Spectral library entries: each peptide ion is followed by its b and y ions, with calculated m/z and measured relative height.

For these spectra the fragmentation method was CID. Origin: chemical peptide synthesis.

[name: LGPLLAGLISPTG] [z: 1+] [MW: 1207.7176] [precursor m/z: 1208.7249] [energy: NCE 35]
381.250 = 1 b4
494.334 = 3 b5
565.371 = 10 b6
622.392 = 12 b7
644.361 = 6 y7
715.398 = 5 y8
735.476 = 67 b8
828.483 = 4 y9
848.560 = 100 b9
935.592 = 69 b10
1032.645 = 5 b11
1038.619 = 11 y11
1133.693 = 14 b12

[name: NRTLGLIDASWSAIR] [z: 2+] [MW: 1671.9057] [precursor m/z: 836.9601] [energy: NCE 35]
271.151 = 3 b2
359.240 = 1 y3
372.199 = 1 b3
446.272 = 2 y4
485.283 = 2 b4
542.305 = 2 b5
632.352 = 3 y5
655.389 = 3 b6
719.383 = 5 y6
768.473 = 7 b7
779.939 = 3 y14²⁺
790.421 = 100 y7
883.500 = 81 b8
905.448 = 14 y8
954.537 = 4 b9
1018.532 = 10 y9
1041.569 = 4 b10
1131.616 = 4 y10
1188.637 = 12 y11
1227.648 = 3 b11
1301.721 = 6 y12
1314.680 = 2 b12
1385.717 = 7 b13
1402.769 = 10 y13
1498.801 = 7 b14

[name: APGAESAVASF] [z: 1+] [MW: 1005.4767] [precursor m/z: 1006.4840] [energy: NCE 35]
426.198 = 10 b5
513.230 = 11 b6
581.293 = 2 y6
584.267 = 30 b7
683.336 = 100 b8
710.336 = 3 y7
754.373 = 85 b9
838.394 = 3 y9
841.405 = 35 b10
935.447 = 5 y10

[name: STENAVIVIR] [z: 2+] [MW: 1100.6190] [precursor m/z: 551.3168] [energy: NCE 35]
175.119 = 10 y1
189.087 = 7 b2
288.203 = 34 y2
300.216 = 8 y5²⁺
318.130 = 3 b3
387.271 = 62 y3
432.173 = 7 b4
457.277 = 46 y8²⁺
500.355 = 100 y4
503.210 = 41 b5
507.801 = 7 y9²⁺
599.424 = 83 y5
602.278 = 24 b6
670.461 = 23 y6
715.362 = 21 b7
784.504 = 34 y7
814.430 = 15 b8
913.547 = 35 y8
927.515 = 15 b9

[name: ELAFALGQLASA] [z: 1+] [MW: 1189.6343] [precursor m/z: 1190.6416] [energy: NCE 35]
489.267 = 1 y5
532.277 = 2 b5
546.288 = 3 y6
645.361 = 8 b6
659.372 = 7 y7
702.382 = 2 b7
730.409 = 6 y8
830.441 = 23 b8
877.478 = 5 y9
943.525 = 53 b9
948.515 = 5 y10
1014.562 = 82 b10
1061.599 = 2 y11
1101.594 = 100 b11

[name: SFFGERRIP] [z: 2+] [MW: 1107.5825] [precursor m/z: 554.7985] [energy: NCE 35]
235.108 = 38 b2
271.182 = 100 y4²⁺
335.703 = 4 y5²⁺
364.214 = 18 y6²⁺
382.176 = 8 b3
385.256 = 46 y3
437.748 = 51 y7²⁺
439.198 = 6 b4
440.725 = 4 b7²⁺
497.267 = 1 b8²⁺
511.283 = 22 y8²⁺
541.357 = 32 y4
568.240 = 6 b5
670.399 = 3 y5
724.341 = 52 b6
727.421 = 13 y6
874.489 = 13 y7